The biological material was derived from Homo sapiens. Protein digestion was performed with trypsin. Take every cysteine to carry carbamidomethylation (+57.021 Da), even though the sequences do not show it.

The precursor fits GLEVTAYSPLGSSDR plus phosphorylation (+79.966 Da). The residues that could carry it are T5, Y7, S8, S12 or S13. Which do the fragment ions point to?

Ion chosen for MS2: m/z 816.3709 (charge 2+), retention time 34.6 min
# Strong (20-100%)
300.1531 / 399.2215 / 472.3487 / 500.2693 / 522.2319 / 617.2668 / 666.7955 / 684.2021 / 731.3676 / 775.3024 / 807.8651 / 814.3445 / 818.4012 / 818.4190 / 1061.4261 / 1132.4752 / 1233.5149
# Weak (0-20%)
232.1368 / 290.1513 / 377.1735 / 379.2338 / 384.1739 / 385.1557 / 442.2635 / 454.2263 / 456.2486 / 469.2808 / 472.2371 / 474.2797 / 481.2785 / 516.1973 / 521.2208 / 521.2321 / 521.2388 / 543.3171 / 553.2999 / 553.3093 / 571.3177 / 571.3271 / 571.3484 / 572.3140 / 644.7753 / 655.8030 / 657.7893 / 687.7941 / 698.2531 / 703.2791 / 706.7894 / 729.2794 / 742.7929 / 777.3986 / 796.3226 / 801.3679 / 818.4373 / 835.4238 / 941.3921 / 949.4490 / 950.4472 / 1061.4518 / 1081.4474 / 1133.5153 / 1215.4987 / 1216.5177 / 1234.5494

site: Y7 | peptide: GLEVTAY[+79.9663]SPLGSSDR. The ion evidence from b7 at 814.3445 and y8 at 818.4012 matches a modified Y7 and not a modification on S8. b5 at 500.2693, y9 at 1061.4261 and y10 at 1132.4752 can be explained by Y7 but not by T5. The site that agrees with y7 at 731.3676, b7 at 814.3445 and y8 at 818.4012 is Y7 and not S12.

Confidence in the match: 0.99
Fragment annotation: 290.1513 = y2, 377.1735 = y3, 521.2321 = y5, 731.3676 = y7, 818.4012 = y8, 1061.4261 = y9, 1132.4752 = y10, 1233.5149 = y11, 617.2668 = y11^2, 666.7955 = y12^2, 300.1531 = b3, 399.2215 = b4, 500.2693 = b5, 571.3177 = b6, 814.3445 = b7, 801.3679 = y8-17, 1215.4987 = y11-18, 657.7893 = y12-18^2, 553.2999 = b6-18, 796.3226 = b7-18, 543.3171 = a6, 807.8651 = p-17^2